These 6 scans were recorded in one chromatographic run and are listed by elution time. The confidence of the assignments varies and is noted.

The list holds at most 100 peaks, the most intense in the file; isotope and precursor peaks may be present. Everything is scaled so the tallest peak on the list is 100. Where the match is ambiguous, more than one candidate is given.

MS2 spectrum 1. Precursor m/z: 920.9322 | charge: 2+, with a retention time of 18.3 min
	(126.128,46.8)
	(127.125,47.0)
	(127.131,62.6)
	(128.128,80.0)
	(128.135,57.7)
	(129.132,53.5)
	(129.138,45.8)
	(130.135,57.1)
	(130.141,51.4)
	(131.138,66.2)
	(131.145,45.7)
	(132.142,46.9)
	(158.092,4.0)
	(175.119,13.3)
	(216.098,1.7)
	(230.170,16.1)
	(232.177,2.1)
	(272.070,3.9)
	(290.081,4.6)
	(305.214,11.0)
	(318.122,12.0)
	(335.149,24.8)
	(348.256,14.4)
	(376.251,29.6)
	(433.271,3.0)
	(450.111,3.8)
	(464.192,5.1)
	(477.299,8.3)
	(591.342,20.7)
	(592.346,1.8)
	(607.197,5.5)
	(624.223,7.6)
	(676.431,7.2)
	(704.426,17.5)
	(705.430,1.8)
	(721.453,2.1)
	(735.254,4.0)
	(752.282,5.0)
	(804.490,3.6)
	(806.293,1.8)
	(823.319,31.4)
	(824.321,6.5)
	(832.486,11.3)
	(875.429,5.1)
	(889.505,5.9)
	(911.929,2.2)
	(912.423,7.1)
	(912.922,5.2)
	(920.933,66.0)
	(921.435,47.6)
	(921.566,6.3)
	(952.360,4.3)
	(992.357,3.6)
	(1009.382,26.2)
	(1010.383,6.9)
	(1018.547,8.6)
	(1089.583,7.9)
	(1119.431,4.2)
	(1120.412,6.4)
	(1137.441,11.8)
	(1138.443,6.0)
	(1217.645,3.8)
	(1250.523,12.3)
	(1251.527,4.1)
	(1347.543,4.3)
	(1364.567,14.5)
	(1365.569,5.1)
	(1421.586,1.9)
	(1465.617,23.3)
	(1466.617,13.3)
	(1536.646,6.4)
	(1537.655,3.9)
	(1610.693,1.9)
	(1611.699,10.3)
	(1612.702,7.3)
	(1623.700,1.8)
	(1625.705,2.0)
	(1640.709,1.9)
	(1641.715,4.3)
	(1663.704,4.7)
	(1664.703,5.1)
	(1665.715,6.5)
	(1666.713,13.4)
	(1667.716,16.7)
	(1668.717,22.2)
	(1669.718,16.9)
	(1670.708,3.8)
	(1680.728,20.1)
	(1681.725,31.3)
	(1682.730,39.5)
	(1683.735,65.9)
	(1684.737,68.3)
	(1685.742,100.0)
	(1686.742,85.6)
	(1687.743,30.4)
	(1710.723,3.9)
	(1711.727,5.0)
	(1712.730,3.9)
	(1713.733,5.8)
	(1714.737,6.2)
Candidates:
1) [+304.2071]-ATNLQGEAQC[+57.0215]EC[+57.0215]R, 99%
Error: -1.6 ppm
Organism: Mus musculus
Order taken from the database: none
Ions assigned:
126.128,tag reporter
127.125,tag reporter
127.131,tag reporter
128.128,tag reporter
128.135,tag reporter
129.132,tag reporter
129.138,tag reporter
130.135,tag reporter
130.141,tag reporter
131.138,tag reporter
131.145,tag reporter
132.142,tag reporter
158.092,y1-17
175.119,y1
216.098,TN internal
272.070,C[+57.0215]E-18 internal
290.081,C[+57.0215]E internal
305.214,cleaved tag
318.122,y2-17
335.149,y2
348.256,a1
376.251,b1
450.111,C[+57.0215]EC[+57.0215] internal
464.192,y3
477.299,b2
591.342,b3
592.346,b3 isotope
607.197,y4-17
624.223,y4
676.431,a4
704.426,b4
705.430,b4 isotope
735.254,y5-17
752.282,y5
804.490,a5
806.293,y6-17
823.319,y6
824.321,y6 isotope
832.486,b5
889.505,b6
911.929,p-18^2+
912.423,p-17^2+
912.922,p-17^2+ isotope
920.933,p^2+
921.435,p^2+ isotope
952.360,y7
992.357,y8-17
1009.382,y8
1010.383,y8 isotope
1018.547,b7
1089.583,b8
1119.431,y9-18
1120.412,y9-17
1137.441,y9
1138.443,y9 isotope
1217.645,b9
1250.523,y10
1251.527,y10 isotope
1347.543,y11-17
1364.567,y11
1365.569,y11 isotope
1465.617,y12
1466.617,y12 isotope

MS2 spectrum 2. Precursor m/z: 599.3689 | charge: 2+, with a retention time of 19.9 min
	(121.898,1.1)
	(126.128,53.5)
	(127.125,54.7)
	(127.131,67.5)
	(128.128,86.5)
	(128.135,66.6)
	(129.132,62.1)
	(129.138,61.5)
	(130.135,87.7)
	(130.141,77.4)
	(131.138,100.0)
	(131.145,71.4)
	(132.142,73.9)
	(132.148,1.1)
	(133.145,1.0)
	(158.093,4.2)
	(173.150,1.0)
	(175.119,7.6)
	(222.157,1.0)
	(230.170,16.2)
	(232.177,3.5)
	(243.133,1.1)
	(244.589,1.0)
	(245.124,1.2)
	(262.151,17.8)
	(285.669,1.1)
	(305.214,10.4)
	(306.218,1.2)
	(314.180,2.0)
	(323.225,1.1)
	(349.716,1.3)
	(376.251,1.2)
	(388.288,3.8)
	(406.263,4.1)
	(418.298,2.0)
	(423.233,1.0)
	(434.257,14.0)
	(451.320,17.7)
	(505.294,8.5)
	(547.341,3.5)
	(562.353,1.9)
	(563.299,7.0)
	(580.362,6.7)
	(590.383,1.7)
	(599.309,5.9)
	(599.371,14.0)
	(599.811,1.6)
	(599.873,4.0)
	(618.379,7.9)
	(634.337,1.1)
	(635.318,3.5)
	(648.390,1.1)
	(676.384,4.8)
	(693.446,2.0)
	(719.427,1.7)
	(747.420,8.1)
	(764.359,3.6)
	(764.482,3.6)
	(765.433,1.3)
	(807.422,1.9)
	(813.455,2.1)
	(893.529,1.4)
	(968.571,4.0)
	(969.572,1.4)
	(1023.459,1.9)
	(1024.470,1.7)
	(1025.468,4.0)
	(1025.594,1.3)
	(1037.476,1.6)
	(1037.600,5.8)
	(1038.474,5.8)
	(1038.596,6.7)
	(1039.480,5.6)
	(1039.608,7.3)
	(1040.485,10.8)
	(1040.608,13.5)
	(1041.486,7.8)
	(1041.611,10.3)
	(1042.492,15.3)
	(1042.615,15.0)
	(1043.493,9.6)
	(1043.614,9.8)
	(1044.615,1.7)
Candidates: none found

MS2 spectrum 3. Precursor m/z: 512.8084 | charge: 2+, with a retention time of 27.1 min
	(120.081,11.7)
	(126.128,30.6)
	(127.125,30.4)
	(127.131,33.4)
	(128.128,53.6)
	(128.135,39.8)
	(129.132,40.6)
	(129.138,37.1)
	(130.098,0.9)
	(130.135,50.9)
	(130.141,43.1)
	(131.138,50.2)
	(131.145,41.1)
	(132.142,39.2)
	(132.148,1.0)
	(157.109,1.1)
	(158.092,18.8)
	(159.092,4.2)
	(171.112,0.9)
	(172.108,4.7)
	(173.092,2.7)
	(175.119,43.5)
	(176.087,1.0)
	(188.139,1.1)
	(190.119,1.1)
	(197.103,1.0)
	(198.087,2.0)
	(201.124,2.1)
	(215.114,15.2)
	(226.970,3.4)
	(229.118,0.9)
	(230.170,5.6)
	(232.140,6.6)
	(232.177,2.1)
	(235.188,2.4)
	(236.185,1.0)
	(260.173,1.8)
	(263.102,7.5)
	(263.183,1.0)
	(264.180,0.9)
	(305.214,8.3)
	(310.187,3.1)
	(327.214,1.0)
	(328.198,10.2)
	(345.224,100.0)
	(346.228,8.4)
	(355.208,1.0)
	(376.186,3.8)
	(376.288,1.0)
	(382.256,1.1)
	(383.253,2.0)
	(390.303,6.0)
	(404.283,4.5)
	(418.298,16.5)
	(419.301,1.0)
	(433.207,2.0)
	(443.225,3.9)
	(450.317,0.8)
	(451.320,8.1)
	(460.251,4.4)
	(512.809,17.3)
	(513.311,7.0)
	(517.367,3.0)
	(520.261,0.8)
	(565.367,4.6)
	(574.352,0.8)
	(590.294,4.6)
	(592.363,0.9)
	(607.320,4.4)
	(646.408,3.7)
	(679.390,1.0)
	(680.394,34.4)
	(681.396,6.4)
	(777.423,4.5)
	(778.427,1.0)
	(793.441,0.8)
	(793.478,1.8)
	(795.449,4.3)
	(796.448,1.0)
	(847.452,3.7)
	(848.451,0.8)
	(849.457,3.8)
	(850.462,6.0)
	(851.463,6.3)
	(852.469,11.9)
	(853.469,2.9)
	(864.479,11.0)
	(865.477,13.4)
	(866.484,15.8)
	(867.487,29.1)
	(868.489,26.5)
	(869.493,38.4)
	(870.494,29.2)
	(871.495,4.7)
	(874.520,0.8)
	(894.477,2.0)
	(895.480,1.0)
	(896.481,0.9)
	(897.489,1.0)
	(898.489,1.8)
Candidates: unidentified

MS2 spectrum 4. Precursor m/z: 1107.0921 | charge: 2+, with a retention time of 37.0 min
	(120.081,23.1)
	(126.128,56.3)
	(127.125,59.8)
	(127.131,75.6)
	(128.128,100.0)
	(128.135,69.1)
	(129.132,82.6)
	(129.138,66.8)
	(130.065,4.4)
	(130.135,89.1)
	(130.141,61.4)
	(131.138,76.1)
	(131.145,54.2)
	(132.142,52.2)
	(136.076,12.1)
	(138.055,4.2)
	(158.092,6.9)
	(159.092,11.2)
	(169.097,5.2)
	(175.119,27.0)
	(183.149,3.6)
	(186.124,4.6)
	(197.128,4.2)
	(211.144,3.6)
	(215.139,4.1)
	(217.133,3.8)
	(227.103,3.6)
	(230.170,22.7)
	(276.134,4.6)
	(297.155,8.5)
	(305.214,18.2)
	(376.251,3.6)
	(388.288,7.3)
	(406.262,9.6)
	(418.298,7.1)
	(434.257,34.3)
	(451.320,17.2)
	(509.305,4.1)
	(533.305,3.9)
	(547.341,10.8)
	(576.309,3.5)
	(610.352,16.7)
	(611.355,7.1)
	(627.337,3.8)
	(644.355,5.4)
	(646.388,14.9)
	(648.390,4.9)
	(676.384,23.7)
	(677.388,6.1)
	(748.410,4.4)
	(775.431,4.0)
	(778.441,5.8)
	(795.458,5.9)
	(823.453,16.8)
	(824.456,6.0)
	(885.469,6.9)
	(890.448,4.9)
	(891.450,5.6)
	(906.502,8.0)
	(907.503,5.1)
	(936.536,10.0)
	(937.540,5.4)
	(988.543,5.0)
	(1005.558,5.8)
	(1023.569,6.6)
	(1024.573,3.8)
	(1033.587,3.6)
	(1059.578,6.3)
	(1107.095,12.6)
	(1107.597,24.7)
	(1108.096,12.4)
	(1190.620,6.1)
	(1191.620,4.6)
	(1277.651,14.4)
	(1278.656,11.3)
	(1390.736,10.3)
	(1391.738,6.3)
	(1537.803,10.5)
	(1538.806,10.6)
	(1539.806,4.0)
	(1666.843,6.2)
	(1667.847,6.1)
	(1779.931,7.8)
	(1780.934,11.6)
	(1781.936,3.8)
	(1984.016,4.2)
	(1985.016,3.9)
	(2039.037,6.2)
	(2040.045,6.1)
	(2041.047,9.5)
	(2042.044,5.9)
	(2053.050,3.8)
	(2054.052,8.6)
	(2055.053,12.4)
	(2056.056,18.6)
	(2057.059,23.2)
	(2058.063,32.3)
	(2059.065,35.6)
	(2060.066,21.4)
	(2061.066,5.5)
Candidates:
1) [+304.2071]-ELEFLSMANVELSSLAR, 99%
Error: -1.7 ppm
Organism: Mus musculus
Order taken from the database: N9-V10, S13-A16
Ions assigned:
120.081,imm(F)
126.128,tag reporter
127.125,tag reporter
127.131,tag reporter
128.128,tag reporter
128.135,tag reporter
129.132,tag reporter
129.138,tag reporter
130.135,tag reporter
130.141,tag reporter
131.138,tag reporter
131.145,tag reporter
132.142,tag reporter
158.092,y1-17
175.119,y1
305.214,cleaved tag
406.262,a1
434.257,b1
533.305,y5
547.341,b2
646.388,y6
648.390,a3
676.384,b3
677.388,b3 isotope
775.431,y7
795.458,a4
823.453,b4
824.456,b4 isotope
936.536,b5
937.540,b5 isotope
988.543,y9
1005.558,b6-18
1023.569,b6
1024.573,b6 isotope
1059.578,y10
1107.095,p^2+
1107.597,p^2+ isotope
1108.096,p^2+ 2nd isotope
1190.620,y11
1191.620,y11 isotope
1277.651,y12
1278.656,y12 isotope
1390.736,y13
1391.738,y13 isotope
1537.803,y14
1538.806,y14 isotope
1539.806,y14 2nd isotope
1666.843,y15
1667.847,y15 isotope
1779.931,y16
1780.934,y16 isotope
1781.936,y16 2nd isotope

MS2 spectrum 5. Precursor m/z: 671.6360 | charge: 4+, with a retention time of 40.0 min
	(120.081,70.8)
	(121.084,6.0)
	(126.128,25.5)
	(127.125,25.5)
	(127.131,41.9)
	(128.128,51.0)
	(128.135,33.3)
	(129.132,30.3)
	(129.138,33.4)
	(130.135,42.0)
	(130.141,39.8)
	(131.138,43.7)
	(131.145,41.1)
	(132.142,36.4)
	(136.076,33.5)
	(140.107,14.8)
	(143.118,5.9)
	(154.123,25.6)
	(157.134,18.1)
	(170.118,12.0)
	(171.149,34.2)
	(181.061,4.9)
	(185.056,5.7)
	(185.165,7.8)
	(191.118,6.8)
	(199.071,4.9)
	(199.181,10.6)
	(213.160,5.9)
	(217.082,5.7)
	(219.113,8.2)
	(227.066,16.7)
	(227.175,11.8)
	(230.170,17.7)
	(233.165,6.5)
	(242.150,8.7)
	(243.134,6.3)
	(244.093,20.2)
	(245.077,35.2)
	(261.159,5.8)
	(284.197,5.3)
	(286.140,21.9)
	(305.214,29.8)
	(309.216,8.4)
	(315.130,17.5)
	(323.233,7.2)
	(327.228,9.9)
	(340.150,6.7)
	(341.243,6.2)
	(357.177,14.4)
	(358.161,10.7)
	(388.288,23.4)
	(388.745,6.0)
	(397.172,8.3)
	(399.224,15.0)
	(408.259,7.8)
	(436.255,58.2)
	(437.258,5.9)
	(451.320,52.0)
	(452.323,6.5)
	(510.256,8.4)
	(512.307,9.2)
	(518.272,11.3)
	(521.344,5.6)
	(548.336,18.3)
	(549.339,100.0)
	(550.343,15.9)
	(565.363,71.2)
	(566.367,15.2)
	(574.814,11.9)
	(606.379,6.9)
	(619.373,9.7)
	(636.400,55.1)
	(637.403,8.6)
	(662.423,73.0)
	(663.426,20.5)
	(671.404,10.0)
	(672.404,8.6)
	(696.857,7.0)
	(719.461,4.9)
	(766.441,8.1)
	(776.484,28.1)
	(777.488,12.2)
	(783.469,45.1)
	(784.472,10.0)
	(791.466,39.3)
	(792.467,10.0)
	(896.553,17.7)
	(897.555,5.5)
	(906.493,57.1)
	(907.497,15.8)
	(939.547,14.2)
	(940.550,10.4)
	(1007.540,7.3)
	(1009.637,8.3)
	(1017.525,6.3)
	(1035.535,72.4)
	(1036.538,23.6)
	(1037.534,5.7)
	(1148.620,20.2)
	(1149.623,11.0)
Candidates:
1) [+304.2071]-MLLEDELQDAVLLLFANK[+304.2071], 99%
Error: -0.5 ppm
Organism: Mus musculus
Order taken from the database: Q8-L12
Ions assigned:
120.081,imm(F)
121.084,imm(F) isotope
126.128,tag reporter
127.125,tag reporter
127.131,tag reporter
128.128,tag reporter
128.135,tag reporter
129.132,tag reporter
129.138,tag reporter
130.135,tag reporter
130.141,tag reporter
131.138,tag reporter
131.145,tag reporter
132.142,tag reporter
185.165,VL-28 internal
191.118,FA-28 internal
199.181,LL-28 internal
213.160,VL internal
217.082,ED-28 internal
219.113,FA internal
227.066,ED-18 internal
227.175,LL internal
233.165,LF-28 internal
242.150,LQ internal
243.134,LE internal
244.093,QD internal
245.077,ED internal
261.159,LF internal
284.197,AVL internal
286.140,DAV internal
305.214,cleaved tag
315.130,QDA internal
340.150,LED-18 internal
357.177,LQD internal
358.161,LED internal
399.224,DAVL internal
408.259,a1
436.255,b1
437.258,b1 isotope
451.320,y1
452.323,y1 isotope
521.344,a2
548.336,y2-17
549.339,b2
550.343,b2 isotope
565.363,y2
566.367,y2 isotope
619.373,y3-17
636.400,y3
637.403,y3 isotope
662.423,b3
663.426,b3 isotope
766.441,y4-17
783.469,y4
784.472,y4 isotope
791.466,b4
792.467,b4 isotope
896.553,y5
897.555,y5 isotope
906.493,b5
907.497,b5 isotope
1007.540,a6
1009.637,y6
1017.525,b6-18
1035.535,b6
1036.538,b6 isotope
1037.534,b6 2nd isotope
1148.620,b7
1149.623,b7 isotope

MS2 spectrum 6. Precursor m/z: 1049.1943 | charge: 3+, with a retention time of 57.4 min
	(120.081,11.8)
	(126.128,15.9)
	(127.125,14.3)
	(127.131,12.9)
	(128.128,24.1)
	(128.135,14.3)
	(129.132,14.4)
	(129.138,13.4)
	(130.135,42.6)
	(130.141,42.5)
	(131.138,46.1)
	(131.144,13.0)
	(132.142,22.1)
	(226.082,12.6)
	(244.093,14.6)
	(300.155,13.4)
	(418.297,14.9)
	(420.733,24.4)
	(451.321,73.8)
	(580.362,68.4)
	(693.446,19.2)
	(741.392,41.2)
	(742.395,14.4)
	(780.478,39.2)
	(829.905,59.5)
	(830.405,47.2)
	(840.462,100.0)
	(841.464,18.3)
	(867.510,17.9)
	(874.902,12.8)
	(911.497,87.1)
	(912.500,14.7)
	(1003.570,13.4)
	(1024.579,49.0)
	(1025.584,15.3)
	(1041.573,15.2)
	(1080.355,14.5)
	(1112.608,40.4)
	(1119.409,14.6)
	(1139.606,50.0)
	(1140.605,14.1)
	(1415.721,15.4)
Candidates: unassigned

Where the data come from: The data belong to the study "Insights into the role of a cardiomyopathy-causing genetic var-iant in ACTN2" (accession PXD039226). The sample analysed here came from Mus musculus. Recorded for this sample: strain: C57BL/6J; material: embryonic heart ventricle; time: embryonic day 15.5; multiplexed genotypes: wild type and homozygous Actn2 p.Met228Thr (6 each). Proteolysis: trypsin. Mass spectrometer: Q Exactive HF.